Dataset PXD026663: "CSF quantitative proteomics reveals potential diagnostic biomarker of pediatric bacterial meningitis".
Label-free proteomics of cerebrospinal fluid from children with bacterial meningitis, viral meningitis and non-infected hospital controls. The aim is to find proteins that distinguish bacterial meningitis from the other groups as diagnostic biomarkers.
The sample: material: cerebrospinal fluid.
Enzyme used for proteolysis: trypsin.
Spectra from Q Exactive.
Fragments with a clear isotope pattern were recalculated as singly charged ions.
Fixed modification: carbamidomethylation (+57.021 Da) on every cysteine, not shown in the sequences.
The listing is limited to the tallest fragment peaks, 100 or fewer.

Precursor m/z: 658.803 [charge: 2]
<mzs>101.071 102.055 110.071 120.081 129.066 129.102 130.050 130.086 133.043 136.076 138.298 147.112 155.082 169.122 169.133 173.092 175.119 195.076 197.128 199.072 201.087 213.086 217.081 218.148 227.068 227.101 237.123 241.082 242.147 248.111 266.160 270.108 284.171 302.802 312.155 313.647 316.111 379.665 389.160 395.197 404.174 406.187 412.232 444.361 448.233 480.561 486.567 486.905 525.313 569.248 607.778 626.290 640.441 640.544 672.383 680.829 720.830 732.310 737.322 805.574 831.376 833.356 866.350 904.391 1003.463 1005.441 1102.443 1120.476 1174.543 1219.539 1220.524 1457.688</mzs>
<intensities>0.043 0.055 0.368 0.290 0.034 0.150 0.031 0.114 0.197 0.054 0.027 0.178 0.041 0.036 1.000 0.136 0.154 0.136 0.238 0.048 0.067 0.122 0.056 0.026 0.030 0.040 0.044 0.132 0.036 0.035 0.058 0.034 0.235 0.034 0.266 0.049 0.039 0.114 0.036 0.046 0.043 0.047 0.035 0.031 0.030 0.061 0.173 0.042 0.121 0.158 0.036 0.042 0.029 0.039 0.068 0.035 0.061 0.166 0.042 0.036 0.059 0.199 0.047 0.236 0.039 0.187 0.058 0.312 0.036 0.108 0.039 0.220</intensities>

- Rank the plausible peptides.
  PVDTATYYCAR
Estimated confidence: 99%
Also possible: none

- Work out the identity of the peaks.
  175.119 (y1+); 406.187 (y3+); 569.248 (y4+); 732.310 (y5+); 833.356 (y6+); 904.391 (y7+); 1005.441 (y8+); 1120.476 (y9+); 1219.539 (y10+); 197.128 (b2+); 312.155 (b3+); 389.160 (y3-NH3+); 1102.443 (y9-H2O+); 395.197 (b4-H2O+); 169.133 (a2+); 155.082 (int TA-H2O); 173.092 (int TA); 199.072 (int DT-H2O); 217.081 (int DT); 133.043 (imm(C(cam))); 136.076 (imm(Y))